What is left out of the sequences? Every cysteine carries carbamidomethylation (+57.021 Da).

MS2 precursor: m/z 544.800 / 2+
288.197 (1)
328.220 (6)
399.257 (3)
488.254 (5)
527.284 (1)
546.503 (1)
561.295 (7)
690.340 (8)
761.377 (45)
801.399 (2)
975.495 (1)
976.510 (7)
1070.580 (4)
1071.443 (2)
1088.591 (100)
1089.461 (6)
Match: LK[hydroxyisobutyryl]AEGSEIR - 0.90
Calculated mass: 1087.5873 Da
Cleavages seen: 5 of 8
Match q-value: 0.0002
Protein: Protein disulfide-isomerase (P4hb, P09103)
Order not fixed by the main ion series: G5-E7, I8-R9
Annotation: y2 (288.197), y5 (561.295), y6 (690.340), y7 (761.377), y8 (975.495), y8(2+) (488.254), b2 (328.220), b3 (399.257), b7 (801.399), p (1088.591)

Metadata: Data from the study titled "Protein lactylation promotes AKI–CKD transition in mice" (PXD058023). The sample analysed here came from Mus musculus. The study asks whether protein lactylation drives the transition from acute kidney injury to chronic kidney disease in mice. Severe and moderate ischemic AKI models (35 or 25 min bilateral renal ischemia) were compared, and the lactylome of kidney tissue was profiled over time after injury. Recorded for this sample: material: kidney. Digestion: trypsin. Mass spectrometer: timsTOF Pro. Multiply charged fragments may be listed at their singly charged m/z, since the data were charge-deconvoluted.